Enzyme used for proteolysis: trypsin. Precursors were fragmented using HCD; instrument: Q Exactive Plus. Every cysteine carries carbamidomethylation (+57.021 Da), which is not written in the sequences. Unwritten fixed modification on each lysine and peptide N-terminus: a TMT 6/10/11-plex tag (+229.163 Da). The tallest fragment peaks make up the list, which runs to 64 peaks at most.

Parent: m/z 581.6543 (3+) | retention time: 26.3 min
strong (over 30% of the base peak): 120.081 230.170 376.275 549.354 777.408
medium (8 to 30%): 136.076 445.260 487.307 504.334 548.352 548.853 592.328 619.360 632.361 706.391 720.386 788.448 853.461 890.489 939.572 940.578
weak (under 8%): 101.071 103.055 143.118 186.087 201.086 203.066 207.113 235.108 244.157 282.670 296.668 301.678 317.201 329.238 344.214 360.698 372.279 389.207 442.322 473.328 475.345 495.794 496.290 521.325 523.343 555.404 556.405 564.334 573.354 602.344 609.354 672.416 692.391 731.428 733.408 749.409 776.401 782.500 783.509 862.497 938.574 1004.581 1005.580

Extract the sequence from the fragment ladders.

The neutral mass is 1741.941 Da for the 3+ precursor at m/z 581.6543.

y series read C-terminus first; origin at water plus a proton (19.018):
y1 376.275: +357.257 = K(+229.16)
y2 504.334: +128.059 = Q
y3 619.360: +115.026 = D
y4 706.391: +87.031 = S
y5 853.461: +147.070 = F
MH+ minus the last y ion: 889.49 = an unresolved gap

b ions, from the N-terminus, starting at a proton (1.007):
b1 344.214: +343.207 = N with the terminal +229.16
b2 445.260: +101.046 = T
b3 592.328: +147.068 = F
b4 720.386: +128.058 = Q
b5 777.408: +57.022 = G
b6 890.489: +113.081 = L/I

Matched to NTFQGIFSDQK, 1741.940 Da calc. The masses do not tell L from I, so that choice is not read from the ladders.

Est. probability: 0.99
Explained peaks:
m/z 376.275: y1+
m/z 504.334: y2+
m/z 619.360: y3+
m/z 706.391: y4+
m/z 853.461: y5+
m/z 344.214: b1+
m/z 445.260: b2+
m/z 592.328: b3+
m/z 720.386: b4+
m/z 777.408: b5+
m/z 890.489: b6+
m/z 487.307: y2-NH3+
m/z 244.157: y2-NH3++
m/z 564.334: a3+
m/z 692.391: a4+
m/z 749.409: a5+
m/z 862.497: a6+
m/z 186.087: internal-QG
m/z 203.066: internal-SD
m/z 207.113: internal-FS-CO
m/z 235.108: internal-FS
m/z 101.071: imm(Q)
m/z 120.081: imm(F)
m/z 230.170: whole tag